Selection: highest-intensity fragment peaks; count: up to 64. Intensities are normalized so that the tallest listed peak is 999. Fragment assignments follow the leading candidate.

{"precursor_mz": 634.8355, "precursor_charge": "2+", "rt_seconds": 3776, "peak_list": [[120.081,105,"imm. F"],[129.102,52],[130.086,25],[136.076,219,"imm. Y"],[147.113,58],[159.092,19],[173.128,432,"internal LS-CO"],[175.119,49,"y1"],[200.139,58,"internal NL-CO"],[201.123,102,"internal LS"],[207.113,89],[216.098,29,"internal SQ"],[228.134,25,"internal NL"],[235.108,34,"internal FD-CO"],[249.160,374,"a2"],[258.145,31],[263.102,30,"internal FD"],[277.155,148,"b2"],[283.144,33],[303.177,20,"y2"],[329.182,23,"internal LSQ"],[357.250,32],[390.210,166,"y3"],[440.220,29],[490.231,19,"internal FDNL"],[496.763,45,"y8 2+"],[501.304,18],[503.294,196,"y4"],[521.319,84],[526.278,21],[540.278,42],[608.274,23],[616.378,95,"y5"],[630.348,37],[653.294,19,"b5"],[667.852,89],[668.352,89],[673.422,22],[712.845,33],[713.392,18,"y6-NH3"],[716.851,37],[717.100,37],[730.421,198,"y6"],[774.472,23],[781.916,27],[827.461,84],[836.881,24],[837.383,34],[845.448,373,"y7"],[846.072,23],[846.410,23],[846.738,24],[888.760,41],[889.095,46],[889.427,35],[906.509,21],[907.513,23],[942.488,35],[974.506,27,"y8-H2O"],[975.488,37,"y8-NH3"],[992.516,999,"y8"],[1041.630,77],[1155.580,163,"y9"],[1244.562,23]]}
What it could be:
1) LYFDNLLSQR: very high
Molecular formula: C58H89N15O17
Monoisotopic mass: 1267.6561 Da
Precursor mass error: +0.3 ppm
Explained intensity: 73%
Bond coverage: 9 of 9
Protein match: Structural maintenance of chromosomes protein 6 (SMC6, Q96SB8)
Location: 943-952
Precursor neutral mass: 1267.656 Da
Residues whose order the peaks leave open: none

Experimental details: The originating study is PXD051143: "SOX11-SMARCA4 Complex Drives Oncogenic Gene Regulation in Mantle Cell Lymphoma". Sample: Homo sapiens. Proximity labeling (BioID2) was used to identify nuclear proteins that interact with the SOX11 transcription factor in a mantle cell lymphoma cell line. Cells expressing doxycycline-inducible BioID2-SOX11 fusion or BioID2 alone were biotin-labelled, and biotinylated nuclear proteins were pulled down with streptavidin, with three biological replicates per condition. Recorded for this sample: strain: JVM2; material: nuclear protein extract; genotype: BioID2-SOX11 fusion; treatment: doxycycline 0.1 ug/mL and biotin 50 uM; time: 24 h; extract: streptavidin pull-down of biotinylated proteins. The proteins underwent trypsin digestion. Precursors were fragmented using HCD; instrument: Orbitrap Fusion Lumos.